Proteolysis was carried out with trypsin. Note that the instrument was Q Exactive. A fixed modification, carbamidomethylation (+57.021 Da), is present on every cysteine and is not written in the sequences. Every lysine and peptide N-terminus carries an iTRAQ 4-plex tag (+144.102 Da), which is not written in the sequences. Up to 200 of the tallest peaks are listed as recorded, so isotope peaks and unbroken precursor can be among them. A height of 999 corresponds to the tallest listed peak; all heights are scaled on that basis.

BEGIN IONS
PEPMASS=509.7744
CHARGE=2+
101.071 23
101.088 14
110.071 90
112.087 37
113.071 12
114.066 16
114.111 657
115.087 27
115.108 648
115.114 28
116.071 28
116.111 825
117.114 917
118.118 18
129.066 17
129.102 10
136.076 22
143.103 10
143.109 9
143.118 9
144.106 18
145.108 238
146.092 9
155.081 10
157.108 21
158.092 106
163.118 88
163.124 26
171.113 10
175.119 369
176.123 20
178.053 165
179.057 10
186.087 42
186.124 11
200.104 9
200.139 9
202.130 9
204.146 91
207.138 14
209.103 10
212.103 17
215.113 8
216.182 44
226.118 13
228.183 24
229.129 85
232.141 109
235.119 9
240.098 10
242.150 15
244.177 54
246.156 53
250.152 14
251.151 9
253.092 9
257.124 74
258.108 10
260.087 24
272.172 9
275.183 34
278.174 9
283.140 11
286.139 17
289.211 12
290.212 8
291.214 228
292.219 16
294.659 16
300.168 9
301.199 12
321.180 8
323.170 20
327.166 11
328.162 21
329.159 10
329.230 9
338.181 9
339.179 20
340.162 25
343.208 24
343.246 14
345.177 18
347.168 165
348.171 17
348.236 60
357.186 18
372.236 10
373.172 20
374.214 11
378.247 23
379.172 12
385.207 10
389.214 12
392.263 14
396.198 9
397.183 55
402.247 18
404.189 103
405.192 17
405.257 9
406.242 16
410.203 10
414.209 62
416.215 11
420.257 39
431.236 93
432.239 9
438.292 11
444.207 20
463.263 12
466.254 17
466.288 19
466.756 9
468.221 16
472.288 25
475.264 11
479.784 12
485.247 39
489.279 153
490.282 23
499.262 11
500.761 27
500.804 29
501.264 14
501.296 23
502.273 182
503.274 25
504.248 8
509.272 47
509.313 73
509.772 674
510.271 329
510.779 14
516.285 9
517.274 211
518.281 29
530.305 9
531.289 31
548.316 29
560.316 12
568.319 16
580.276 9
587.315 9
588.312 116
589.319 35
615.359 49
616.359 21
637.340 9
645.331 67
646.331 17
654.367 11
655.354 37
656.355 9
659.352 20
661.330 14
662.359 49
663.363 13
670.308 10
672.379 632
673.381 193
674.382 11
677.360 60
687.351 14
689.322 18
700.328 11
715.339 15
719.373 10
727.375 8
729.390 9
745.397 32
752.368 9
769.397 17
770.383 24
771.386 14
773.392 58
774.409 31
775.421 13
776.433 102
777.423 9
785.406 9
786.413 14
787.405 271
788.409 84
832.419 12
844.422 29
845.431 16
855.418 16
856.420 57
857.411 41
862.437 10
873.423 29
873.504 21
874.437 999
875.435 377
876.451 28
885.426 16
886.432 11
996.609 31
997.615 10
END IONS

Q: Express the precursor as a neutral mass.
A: The neutral mass is 1017.534 Da, from (m/z − 1.00728) × 2.

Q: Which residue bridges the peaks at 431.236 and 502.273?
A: They sit 71.037 apart, and that matches alanine (A) (residue mass 71.037).

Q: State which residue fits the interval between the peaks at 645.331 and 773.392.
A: The separation is 128.061, consistent with glutamine (Q) at residue mass 128.059.

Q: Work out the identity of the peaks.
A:
* 117.114 = reporter
* 116.111 = reporter
* 509.772 = prec++
* 114.111 = reporter
* 115.108 = reporter
* 672.379 = y(7)
* 175.119 = y(1)
* 510.271 = prec++ iso1
* 787.405 = y(8)
* 145.108 = tag ion
* 517.274 = b(4)
* 673.381 = y(7) iso1
* 502.273 = y(5)
* 347.168 = b(2)
* 489.279 = a(4)
* 588.312 = b(5)
* 232.141 = b(1)
* 158.092 = y(1)-NH3
* 404.189 = b(3)
* 431.236 = y(4)
* 204.146 = a(1)
* 229.129 = y(2)-NH3
* 788.409 = y(8) iso1
* 257.124 = internal-AGQ
* 645.331 = b(6)
* 414.209 = y(4)-NH3
* 773.392 = b(7)
* 246.156 = y(2)
* 615.359 = y(6)
* 186.087 = internal-GQ
* 485.247 = y(5)-NH3
* 655.354 = y(7)-NH3
* 112.087 = imm R-NH3
* 589.319 = b(5) iso1
* 745.397 = a(7)
* 518.281 = b(4) iso1
* 844.422 = b(8)
* 115.114 = reporter
* 503.274 = y(5) iso1
* 770.383 = y(8)-NH3
* 101.071 = imm Q
* 490.282 = a(4) iso1
* 328.162 = internal-AGQA
* 616.359 = y(6) iso1
* 157.108 = y(1)-H2O
* 176.123 = y(1) iso1
* 118.118 = reporter iso1
* 357.186 = y(3)-NH3
* 129.066 = internal-AG
* 646.331 = b(6) iso1
* 286.139 = internal-DGL
* 769.397 = y(8)-H2O
* 405.192 = b(3) iso1
* 348.171 = b(2) iso1
* 845.431 = b(8) iso1
* 242.150 = internal-GLA
* 771.386 = y(8)-NH3 iso1
* 560.316 = a(5)
* 674.382 = y(7) iso2
* 499.262 = b(4)-H2O
* 374.214 = y(3)
* 171.113 = internal-GL
* 329.159 = b(2)-H2O
* 200.104 = internal-QA
* 432.239 = y(4) iso1
* 143.118 = internal-GL-CO
* 656.355 = y(7)-NH3 iso1

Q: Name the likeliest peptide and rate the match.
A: {"SDGLAGQAR": "99%"}